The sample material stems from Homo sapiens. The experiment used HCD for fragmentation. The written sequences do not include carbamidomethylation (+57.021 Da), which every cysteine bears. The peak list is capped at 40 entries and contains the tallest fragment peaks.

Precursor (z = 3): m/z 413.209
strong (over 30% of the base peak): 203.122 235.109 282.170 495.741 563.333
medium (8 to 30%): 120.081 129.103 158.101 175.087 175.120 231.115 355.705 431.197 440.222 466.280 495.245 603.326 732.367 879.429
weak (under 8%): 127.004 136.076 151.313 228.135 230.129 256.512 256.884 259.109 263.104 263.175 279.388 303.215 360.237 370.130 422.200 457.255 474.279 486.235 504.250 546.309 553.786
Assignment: MVQFEENGRK
Conf.: good, 90%
Could also be: n/a
Chemical formula: C52H84N16O17S | Intensity explained: 35% | Bonds covered: 8 of 9 | Measured neutral mass: 1236.605 Da | Residues the ladder does not order: R9-K10
Fragment annotation:
495.741	y8-NH3++
203.122	a2+
120.081	immonium F
495.245	y8-H2O++
603.326	y5+
231.115	b2+
732.367	y6+
129.103	y1-H2O+
879.429	y7+
440.222	y7++
553.786	y9++
504.250	y8++
360.237	y3+
303.215	y2+
474.279	y4+
457.255	y4-NH3+